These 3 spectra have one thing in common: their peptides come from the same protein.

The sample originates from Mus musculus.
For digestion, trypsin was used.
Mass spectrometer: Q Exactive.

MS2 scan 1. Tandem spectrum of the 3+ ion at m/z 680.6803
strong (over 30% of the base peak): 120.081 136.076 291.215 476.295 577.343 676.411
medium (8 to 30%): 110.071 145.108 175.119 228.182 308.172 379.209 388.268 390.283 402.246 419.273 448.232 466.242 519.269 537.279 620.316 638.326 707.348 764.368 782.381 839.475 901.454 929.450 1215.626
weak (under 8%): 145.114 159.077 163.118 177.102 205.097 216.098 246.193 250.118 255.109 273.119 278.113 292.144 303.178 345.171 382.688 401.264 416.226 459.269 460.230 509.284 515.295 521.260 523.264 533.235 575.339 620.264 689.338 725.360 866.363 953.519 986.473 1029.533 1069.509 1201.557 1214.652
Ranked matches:
* [iTRAQ4plex]-YASATSGFGTNYVTGQK[iTRAQ4plex] - secure, 99%
Peaks accounted for:
y1	291.22
y2	419.27
y3	476.30
y4	577.34
y5	676.41
y6	839.48
y7	953.52
b1	308.17
b2	379.21
b3	466.24
b4	537.28
b5	638.33
b6	725.36
b7	782.38
b8	929.45
b9	986.47
b11	1201.56
y2-H2O	401.26
y2-NH3	402.25
y3-NH3	459.27
b3-H2O	448.23
b4-H2O	519.27
b5-H2O	620.32
b6-H2O	707.35
b7-H2O	764.37
b10-H2O	1069.51
a4	509.28
a8	901.45
internal AS	159.08
internal GF-CO	177.10
internal GF	205.10
internal TN	216.10
internal NY-CO	250.12
internal GTN-H2O	255.11
internal GTN	273.12
internal NY	278.11
imm(F)	120.08
imm(Y)	136.08
tag ion	145.11

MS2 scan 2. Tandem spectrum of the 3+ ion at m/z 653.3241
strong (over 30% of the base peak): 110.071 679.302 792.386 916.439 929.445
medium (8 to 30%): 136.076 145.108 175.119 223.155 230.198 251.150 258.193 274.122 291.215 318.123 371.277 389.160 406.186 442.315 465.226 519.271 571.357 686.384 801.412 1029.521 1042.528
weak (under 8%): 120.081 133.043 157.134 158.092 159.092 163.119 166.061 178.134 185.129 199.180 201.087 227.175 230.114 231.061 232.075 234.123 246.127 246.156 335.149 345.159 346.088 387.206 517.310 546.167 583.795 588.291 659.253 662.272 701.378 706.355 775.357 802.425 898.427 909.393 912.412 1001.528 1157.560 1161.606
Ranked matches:
* [iTRAQ4plex]-LLAEDDDLHLC[Carbamidomethyl]LAC[Carbamidomethyl]R - secure, 99%
Peaks accounted for:
y1	175.12
y2	335.15
y3	406.19
y4	519.27
y5	679.30
y6	792.39
y7	929.45
y7^2	465.23
y8	1042.53
y9	1157.56
b1	258.19
b2	371.28
b3	442.32
b4	571.36
b5	686.38
b6	801.41
b7	916.44
b8	1029.52
b9^2	583.80
y1-NH3	158.09
y2-NH3	318.12
y3-NH3	389.16
y5-NH3	662.27
y6-NH3	775.36
y7-NH3	912.41
b7-H2O	898.43
a1	230.20
a8	1001.53
internal LA-CO	157.13
internal LA	185.13
internal AE	201.09
internal LH-CO	223.16
internal DD	231.06
internal AC[Carbamidomethyl]	232.08
internal LC[Carbamidomethyl]-CO	246.13
internal LH	251.15
internal LC[Carbamidomethyl]	274.12
internal C[Carbamidomethyl]LA	345.16
internal DDD	346.09
internal LC[Carbamidomethyl]L	387.21
imm(H)	110.07
imm(C(cam))	133.04
tag ion	145.11

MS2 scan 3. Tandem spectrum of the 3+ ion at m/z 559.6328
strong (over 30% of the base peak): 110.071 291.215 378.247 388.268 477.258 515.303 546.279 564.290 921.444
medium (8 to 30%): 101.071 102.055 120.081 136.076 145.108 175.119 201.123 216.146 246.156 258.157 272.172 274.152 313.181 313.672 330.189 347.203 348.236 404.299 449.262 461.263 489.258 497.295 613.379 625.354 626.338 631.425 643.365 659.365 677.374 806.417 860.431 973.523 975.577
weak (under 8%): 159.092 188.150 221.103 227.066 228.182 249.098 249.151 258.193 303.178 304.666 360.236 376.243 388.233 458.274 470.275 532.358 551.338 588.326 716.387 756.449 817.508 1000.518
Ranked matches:
* [iTRAQ4plex]-ANFSLEDIQHSK[iTRAQ4plex] - secure, 99%
Peaks accounted for:
y1	291.22
y2	378.25
y3	515.30
y3^2	258.16
y4	643.37
y5	756.45
y7	1000.52
b1	216.15
b2	330.19
b3	477.26
b4	564.29
b5	677.37
b6	806.42
b7	921.44
y2-H2O	360.24
y3-H2O	497.30
y3-H2O^2	249.15
y4-H2O	625.35
y4-NH3	626.34
y4-H2O^2	313.18
y4-NH3^2	313.67
b4-H2O	546.28
b5-H2O	659.37
a1	188.15
a3	449.26
internal SL	201.12
imm(Q)	101.07
imm(E)	102.06
imm(H)	110.07
imm(F)	120.08
tag ion	145.11

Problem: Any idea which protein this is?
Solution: 3-keto-steroid reductase/17-beta-hydroxysteroid dehydrogenase 7 (Hsd17b7, O88736).

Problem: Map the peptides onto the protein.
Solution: LLAEDDDLHLCLACR (22-36), ANFSLEDIQHSK (177-188), YASATSGFGTNYVTGQK (285-301).

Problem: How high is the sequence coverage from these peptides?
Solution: 13%, that is 44 of 334 residues.